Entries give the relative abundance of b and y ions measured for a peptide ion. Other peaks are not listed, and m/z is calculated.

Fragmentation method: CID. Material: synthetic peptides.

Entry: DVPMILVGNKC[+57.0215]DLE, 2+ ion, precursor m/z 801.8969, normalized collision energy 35
261.145  4% <y2>
312.155  3% <b3>
376.171  3% <y3>
418.184  1% <y7²⁺>
443.196  3% <b4>
524.261  6% <y9²⁺>
534.299  1% <b10²⁺>
536.202  4% <y4>
556.280  10% <b5>
614.315  7% <b11²⁺>
646.323  4% <y11²⁺>
664.297  8% <y5>
669.364  14% <b6>
671.828  50% <b12²⁺>
694.849  80% <y12²⁺>
728.370  100% <b13²⁺>
744.383  24% <y13²⁺>
768.432  25% <b7>
778.340  11% <y6>
825.454  6% <b8>
835.361  36% <y7>
934.430  16% <y8>
939.497  4% <b9>
1047.514  11% <y9>
1067.592  5% <b10>
1160.598  3% <y10>
1227.622  9% <b11>
1291.638  2% <y11>
1342.649  16% <b12>
1388.691  1% <y12>
1455.733  4% <b13>

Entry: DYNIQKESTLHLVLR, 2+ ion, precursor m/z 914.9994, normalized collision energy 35
279.098  3% <b2>
288.203  3% <y2>
387.271  9% <y3>
393.140  16% <b3>
426.277  1% <y7²⁺>
446.214  1% <b7²⁺>
500.355  12% <y4>
506.225  12% <b4>
534.314  1% <y9²⁺>
540.254  1% <b9²⁺>
598.362  3% <y10²⁺>
634.283  4% <b5>
637.414  29% <y5>
662.391  5% <y11²⁺>
665.325  1% <b11²⁺>
718.933  18% <y12²⁺>
721.867  1% <b12²⁺>
750.498  15% <y6>
762.378  2% <b6>
771.402  2% <b13²⁺>
775.954  24% <y13²⁺>
827.944  2% <b14²⁺>
851.546  15% <y7>
857.486  100% <y14²⁺>
891.421  12% <b7>

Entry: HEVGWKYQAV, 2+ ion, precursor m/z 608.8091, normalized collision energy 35
189.123  3% <y2>
267.109  65% <b2>
317.182  4% <y3>
366.177  24% <b3>
369.190  1% <b6²⁺>
423.199  9% <b4>
426.224  1% <y7²⁺>
450.722  3% <b7²⁺>
480.245  9% <y4>
514.751  23% <b8²⁺>
540.280  1% <y9²⁺>
550.270  40% <b9²⁺>
608.340  1% <y5>
609.278  1% <b5>
737.373  19% <b6>
794.420  9% <y6>
851.441  54% <y7>
900.436  6% <b7>
950.509  100% <y8>
1028.495  5% <b8>
1079.552  24% <y9>
1099.532  1% <b9>

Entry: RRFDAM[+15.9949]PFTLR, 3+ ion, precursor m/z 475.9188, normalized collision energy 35
157.108  2% <b2²⁺>
175.119  8% <y1>
195.129  1% <y3²⁺>
230.643  1% <b3²⁺>
288.156  100% <b4²⁺>
288.203  100% <y2>
313.210  1% <b2>
317.190  8% <y5²⁺>
323.675  5% <b5²⁺>
389.251  7% <y3>
397.192  9% <b6²⁺>
426.226  1% <y7²⁺>
445.719  3% <b7²⁺>
460.278  6% <b3>
519.253  2% <b8²⁺>
536.319  3% <y4>
557.273  1% <y9²⁺>
569.777  9% <b9²⁺>
575.305  1% <b4>
626.319  8% <b10²⁺>
633.372  25% <y5>
635.324  5% <y10²⁺>
646.342  1% <b5>
780.407  1% <y6>
793.377  1% <b6>
851.444  12% <y7>
966.471  1% <y8>
1113.540  1% <y9>

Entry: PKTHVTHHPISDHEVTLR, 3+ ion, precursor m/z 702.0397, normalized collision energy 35
226.155  9% <b2>
282.169  1% <b5²⁺>
288.203  1% <y2>
309.184  5% <y5²⁺>
327.203  3% <b3>
332.692  1% <b6²⁺>
377.714  6% <y6²⁺>
389.251  4% <y3>
435.227  2% <y7²⁺>
464.262  4% <b4>
469.751  32% <b8²⁺>
478.743  8% <y8²⁺>
488.319  14% <y4>
518.278  4% <b9²⁺>
535.285  5% <y9²⁺>
563.330  15% <b5>
574.820  32% <b10²⁺>
583.812  100% <y10²⁺>
617.362  9% <y5>
618.336  8% <b11²⁺>
652.341  25% <y11²⁺>
664.378  6% <b6>
675.849  42% <b12²⁺>
720.871  8% <y12²⁺>
744.379  8% <b13²⁺>
754.421  49% <y6>
771.395  43% <y13²⁺>
801.437  19% <b7>
808.900  12% <b14²⁺>
820.929  29% <y14²⁺>
858.434  5% <b15²⁺>
869.448  10% <y7>
889.458  78% <y15²⁺>
908.958  2% <b16²⁺>
938.495  58% <b8>
939.982  90% <y16²⁺>
956.480  43% <y8>
965.500  7% <b17²⁺>
1004.030  4% <y17²⁺>
1035.548  1% <b9>
1069.564  8% <y9>
1148.632  6% <b10>
1166.616  61% <y10>
1303.675  5% <y11>
1350.691  1% <b12>
1440.734  1% <y12>
1541.782  1% <y13>
1640.850  1% <y14>

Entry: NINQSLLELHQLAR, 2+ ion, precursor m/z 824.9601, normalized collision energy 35
246.156  3% <y2>
342.177  3% <b3>
359.240  15% <y3>
470.236  9% <b4>
487.299  35% <y4>
490.288  1% <y8²⁺>
546.830  1% <y9²⁺>
557.268  7% <b5>
581.814  2% <b10²⁺>
590.346  4% <y10²⁺>
624.358  96% <y5>
645.844  9% <b11²⁺>
654.375  8% <y11²⁺>
670.352  13% <b6>
711.397  100% <y12²⁺>
737.442  62% <y6>
737.904  62% <b13²⁺>
767.939  15% <y13²⁺>
783.436  15% <b7>
866.484  83% <y7>
912.479  14% <b8>
979.568  83% <y8>
1025.563  13% <b9>
1092.652  44% <y9>
1162.621  31% <b10>
1179.684  64% <y10>
1290.680  21% <b11>
1307.743  17% <y11>
1403.764  15% <b12>
1421.786  20% <y12>
1474.801  14% <b13>

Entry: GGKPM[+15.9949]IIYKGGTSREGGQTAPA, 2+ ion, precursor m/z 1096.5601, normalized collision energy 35
340.198  1% <b4>
487.233  1% <b5>
487.251  1% <y5>
537.762  1% <y11²⁺>
544.273  1% <y6>
600.317  2% <b6>
601.294  1% <y7>
610.329  1% <b12²⁺>
713.401  8% <b7>
730.337  1% <y8>
740.363  1% <y15²⁺>
796.417  3% <b15²⁺>
824.927  1% <b16²⁺>
853.438  2% <b17²⁺>
853.447  2% <y17²⁺>
876.465  7% <b8>
886.438  3% <y9>
917.467  11% <b18²⁺>
926.965  6% <y18²⁺>
967.991  12% <b19²⁺>
973.470  7% <y10>
975.491  41% <y19²⁺>
1003.510  100% <b20²⁺>
1004.560  15% <b9>
1039.539  8% <y20²⁺>
1052.036  8% <b21²⁺>
1061.581  5% <b10>
1068.049  1% <y21²⁺>
1074.517  12% <y11>
1118.603  2% <b11>
1131.539  9% <y12>
1188.560  47% <y13>
1219.650  1% <b12>
1306.682  1% <b13>
1316.655  19% <y14>
1462.783  3% <b14>
1479.719  32% <y15>
1591.826  3% <b15>
1592.803  14% <y16>
1648.848  1% <b16>
1705.869  5% <b17>
1705.887  5% <y17>
1833.928  1% <b18>
1852.922  1% <y18>
1949.975  1% <y19>

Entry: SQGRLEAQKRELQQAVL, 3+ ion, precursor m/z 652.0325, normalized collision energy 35
215.114  1% <b4²⁺>
216.098  3% <b2>
231.170  3% <y2>
273.119  1% <b3>
302.207  1% <y3>
336.177  1% <b6²⁺>
371.696  1% <b7²⁺>
429.220  1% <b4>
430.266  1% <y4>
435.725  4% <b8²⁺>
499.773  2% <b9²⁺>
542.305  6% <b5>
558.325  7% <y5>
577.823  12% <b10²⁺>
606.857  1% <y10²⁺>
642.344  12% <b11²⁺>
642.375  12% <y11²⁺>
671.347  9% <b6>
671.409  9% <y6>
698.886  16% <b12²⁺>
742.384  4% <b7>
762.916  30% <b13²⁺>
763.438  30% <y13²⁺>
800.451  1% <y7>
826.945  14% <b14²⁺>
841.489  1% <y14²⁺>
862.464  100% <b15²⁺>
870.443  5% <b8>
911.998  27% <b16²⁺>
956.552  1% <y8>
998.538  1% <b9>
1084.647  1% <y9>
1154.639  1% <b10>
1212.706  1% <y10>
1283.682  1% <b11>
1283.743  1% <y11>

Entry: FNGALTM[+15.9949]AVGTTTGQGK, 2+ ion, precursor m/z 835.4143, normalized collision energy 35
262.119  2% <b2>
319.140  2% <b3>
332.193  1% <y3>
375.193  1% <y8²⁺>
389.214  8% <y4>
390.177  4% <b4>
460.246  1% <y10²⁺>
490.262  12% <y5>
503.261  4% <b5>
584.287  1% <y12²⁺>
591.310  19% <y6>
604.309  2% <b6>
640.829  3% <y13²⁺>
676.348  2% <y14²⁺>
692.357  16% <y7>
704.859  12% <y15²⁺>
749.379  100% <y8>
751.344  6% <b7>
761.880  3% <y16²⁺>
822.381  5% <b8>
848.447  26% <y9>
919.484  28% <y10>
921.450  24% <b9>
978.471  6% <b10>
1066.520  22% <y11>
1079.519  5% <b11>
1167.567  43% <y12>
1180.567  4% <b12>
1280.651  16% <y13>
1281.614  8% <b13>
1338.636  1% <b14>
1351.689  2% <y14>
1408.710  4% <y15>
1466.694  7% <b15>
1522.753  1% <y16>
1523.716  2% <b16>

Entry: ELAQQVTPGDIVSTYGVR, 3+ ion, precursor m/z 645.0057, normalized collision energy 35
243.134  7% <b2>
274.187  8% <y2>
298.164  3% <y5²⁺>
314.171  5% <b3>
331.209  17% <y3>
391.214  18% <y7²⁺>
442.230  7% <b4>
447.756  11% <y8²⁺>
494.272  22% <y4>
505.269  5% <y9²⁺>
570.288  17% <b5>
582.306  95% <y11²⁺>
595.320  35% <y5>
669.357  78% <b6>
682.352  100% <y6>
682.364  100% <y13²⁺>
746.394  44% <y14²⁺>
770.404  69% <b7>
781.420  52% <y7>
810.423  9% <y15²⁺>
867.457  1% <b8>
894.504  9% <y8>
924.479  4% <b9>
1009.531  2% <y9>
1039.505  31% <b10>
1066.553  2% <y10>
1152.589  28% <b11>
1163.605  6% <y11>
1251.658  6% <b12>

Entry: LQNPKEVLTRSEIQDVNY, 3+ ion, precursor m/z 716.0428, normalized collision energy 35
242.150  1% <b2>
296.124  10% <y2>
356.193  1% <b3>
395.193  1% <y3>
405.229  1% <b7²⁺>
453.246  1% <b4>
461.771  1% <b8²⁺>
510.219  2% <y4>
512.295  1% <b9²⁺>
562.273  1% <y9²⁺>
581.341  2% <b5>
590.346  1% <b10²⁺>
612.796  2% <y10²⁺>
638.278  6% <y5>
669.338  1% <y11²⁺>
698.383  13% <b12²⁺>
710.383  1% <b6>
751.362  3% <y6>
754.925  10% <b13²⁺>
783.394  1% <y13²⁺>
809.452  1% <b7>
818.954  23% <b14²⁺>
847.441  1% <y14²⁺>
876.468  20% <b15²⁺>
880.405  1% <y7>
895.968  1% <y15²⁺>
922.536  1% <b8>
926.002  100% <b16²⁺>
952.989  1% <y16²⁺>
967.437  3% <y8>
983.024  61% <b17²⁺>
1023.583  1% <b9>
1123.538  1% <y9>
1266.716  1% <b11>
1395.759  1% <b12>

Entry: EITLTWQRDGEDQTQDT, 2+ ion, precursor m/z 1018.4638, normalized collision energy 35
344.182  2% <b3>
363.151  7% <y3>
457.266  3% <b4>
464.199  17% <y4>
558.313  8% <b5>
572.293  1% <b9²⁺>
582.742  1% <y10²⁺>
592.257  8% <y5>
600.804  1% <b10²⁺>
665.325  1% <b11²⁺>
707.284  18% <y6>
739.811  5% <y12²⁺>
744.393  6% <b6>
786.868  9% <b13²⁺>
790.335  9% <y13²⁺>
836.327  15% <y7>
837.392  17% <b14²⁺>
846.877  19% <y14²⁺>
872.451  14% <b7>
893.348  21% <y8>
897.400  41% <y15²⁺>
901.421  40% <b15²⁺>
953.943  1% <y16²⁺>
958.935  100% <b16²⁺>
1008.375  10% <y9>
1028.552  40% <b8>
1143.579  34% <b9>
1164.476  63% <y10>
1200.601  14% <b10>
1292.535  36% <y11>
1329.643  71% <b11>
1444.670  34% <b12>
1478.614  39% <y12>
1572.729  49% <b13>
1579.662  30% <y13>
1673.777  27% <b14>
1692.746  2% <y14>
1793.794  1% <y15>
1801.835  1% <b15>

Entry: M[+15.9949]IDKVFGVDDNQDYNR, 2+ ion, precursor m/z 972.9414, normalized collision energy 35
289.162  1% <y2>
376.154  6% <b3>
452.225  27% <y3>
504.249  8% <b4>
511.255  1% <b9²⁺>
520.207  1% <y8²⁺>
567.252  7% <y4>
569.742  1% <y9²⁺>
598.252  1% <y10²⁺>
603.317  19% <b5>
625.790  1% <b11²⁺>
671.787  1% <y11²⁺>
695.311  5% <y5>
721.321  1% <y12²⁺>
747.332  1% <b13²⁺>
750.385  19% <b6>
785.368  37% <y13²⁺>
807.407  4% <b7>
809.354  56% <y6>
828.864  1% <b14²⁺>
842.882  21% <y14²⁺>
885.886  1% <b15²⁺>
899.424  3% <y15²⁺>
906.475  19% <b8>
924.381  51% <y7>
1021.502  26% <b9>
1039.408  51% <y8>
1136.529  27% <b10>
1138.476  18% <y9>
1195.497  66% <y10>
1250.572  2% <b11>
1342.566  100% <y11>
1378.631  3% <b12>
1441.634  27% <y12>
1493.658  18% <b13>
1569.729  3% <y13>
1656.721  2% <b14>
1684.756  2% <y14>
1770.764  2% <b15>